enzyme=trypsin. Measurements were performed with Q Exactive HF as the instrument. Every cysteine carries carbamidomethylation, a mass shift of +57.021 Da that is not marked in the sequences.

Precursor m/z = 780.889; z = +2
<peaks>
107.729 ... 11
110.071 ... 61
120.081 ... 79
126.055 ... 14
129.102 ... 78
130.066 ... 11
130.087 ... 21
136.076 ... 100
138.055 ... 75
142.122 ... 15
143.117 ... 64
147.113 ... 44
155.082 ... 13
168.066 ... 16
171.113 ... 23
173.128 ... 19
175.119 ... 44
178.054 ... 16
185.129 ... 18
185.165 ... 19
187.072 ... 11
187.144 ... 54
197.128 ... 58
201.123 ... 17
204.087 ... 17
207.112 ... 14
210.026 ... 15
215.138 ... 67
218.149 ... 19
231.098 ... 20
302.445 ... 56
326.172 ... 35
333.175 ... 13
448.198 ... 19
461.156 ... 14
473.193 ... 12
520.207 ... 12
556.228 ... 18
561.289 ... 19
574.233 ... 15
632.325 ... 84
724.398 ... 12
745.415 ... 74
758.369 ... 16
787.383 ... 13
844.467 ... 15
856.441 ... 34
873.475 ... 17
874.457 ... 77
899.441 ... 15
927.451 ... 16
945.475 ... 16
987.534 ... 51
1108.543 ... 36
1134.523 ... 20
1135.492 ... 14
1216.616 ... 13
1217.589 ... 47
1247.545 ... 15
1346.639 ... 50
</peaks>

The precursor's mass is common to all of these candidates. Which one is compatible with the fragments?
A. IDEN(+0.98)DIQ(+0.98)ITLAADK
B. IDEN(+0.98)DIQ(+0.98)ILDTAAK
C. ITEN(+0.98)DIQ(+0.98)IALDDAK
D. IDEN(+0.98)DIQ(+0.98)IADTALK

Best fit: C
Ion types: b and y; matched: 3 for A, 3 for B, 13 for C and 2 for D.

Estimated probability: 0.98
Annotation:
147.113 y1
218.149 y2
333.175 y3
448.198 y4
561.289 y5
632.325 y6
745.415 y7
874.457 y8
987.534 y9
1217.589 y11
1346.639 y12
215.138 b2
574.233 b5
129.102 y1-18
130.087 y1-17
201.123 y2-17
856.441 y8-18
197.128 b2-18
326.172 b3-18
556.228 b5-18
187.144 a2
185.129 int IA
187.072 int DA
231.098 int TE